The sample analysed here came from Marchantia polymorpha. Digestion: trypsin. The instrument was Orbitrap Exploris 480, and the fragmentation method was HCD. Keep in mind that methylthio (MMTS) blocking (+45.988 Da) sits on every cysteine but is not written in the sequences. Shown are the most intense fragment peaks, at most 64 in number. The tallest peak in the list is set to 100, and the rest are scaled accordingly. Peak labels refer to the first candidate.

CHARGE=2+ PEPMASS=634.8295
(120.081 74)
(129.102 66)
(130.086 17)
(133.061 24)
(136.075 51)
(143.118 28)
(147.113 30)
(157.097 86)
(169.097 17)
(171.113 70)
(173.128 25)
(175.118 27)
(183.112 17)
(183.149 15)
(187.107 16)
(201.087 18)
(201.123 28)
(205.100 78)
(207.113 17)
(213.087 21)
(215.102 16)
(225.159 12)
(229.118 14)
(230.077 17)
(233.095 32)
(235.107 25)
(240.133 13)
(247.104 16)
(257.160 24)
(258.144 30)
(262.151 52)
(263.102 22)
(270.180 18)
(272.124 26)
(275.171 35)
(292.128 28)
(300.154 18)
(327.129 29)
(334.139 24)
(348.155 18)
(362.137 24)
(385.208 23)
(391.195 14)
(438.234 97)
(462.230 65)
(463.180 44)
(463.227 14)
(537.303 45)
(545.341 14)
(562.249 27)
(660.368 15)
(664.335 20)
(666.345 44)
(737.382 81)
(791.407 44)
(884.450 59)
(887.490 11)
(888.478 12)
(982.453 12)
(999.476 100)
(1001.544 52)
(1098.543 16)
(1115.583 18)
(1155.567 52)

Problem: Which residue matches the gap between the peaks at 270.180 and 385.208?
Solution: The match is aspartate (D): gap 115.028, residue mass 115.027.

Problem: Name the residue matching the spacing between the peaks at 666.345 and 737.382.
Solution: Difference 71.037, in line with alanine (A) (residue mass 71.037).

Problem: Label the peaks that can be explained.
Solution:
- 147.113: y1
- 275.171: y2
- 438.234: y3
- 537.303: y4
- 666.345: y5
- 737.382: y6
- 884.450: y7
- 999.476: y8
- 1098.543: y9
- 1155.567: y10
- 171.113: b2
- 270.180: b3
- 385.208: b4
- 129.102: y1-H2O
- 130.086: y1-NH3
- 257.160: y2-H2O
- 258.144: y2-NH3
- 982.453: y8-NH3
- 143.118: a2
- 157.097: internal GV
- 187.107: internal VD-CO
- 201.087: internal AE
- 201.123: internal EV-CO
- 215.102: internal VD
- 229.118: internal EV
- 235.107: internal DF-CO
- 263.102: internal DF
- 272.124: internal GVD
- 292.128: internal YQ
- 300.154: internal AEV
- 334.139: internal DFA
- 348.155: internal FAE
- 391.195: internal VYQ
- 463.180: internal DFAE
- 120.081: Imm-F
- 136.075: Imm-Y

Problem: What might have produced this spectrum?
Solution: LGVDFAEVYQK
Confidence: very high, 99%

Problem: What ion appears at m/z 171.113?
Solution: The peak at m/z 171.113 belongs to b2, i.e. the first 2 residues (LG), charge 1+.

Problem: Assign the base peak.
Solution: The identity of the m/z 999.476 peak is y8: the last 8 residues (DFAEVYQK), charge 1+.

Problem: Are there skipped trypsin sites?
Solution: No missed cleavages.

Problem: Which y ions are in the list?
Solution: y1, y2, y3, y4, y5, y6, y7, y8, y9 and y10.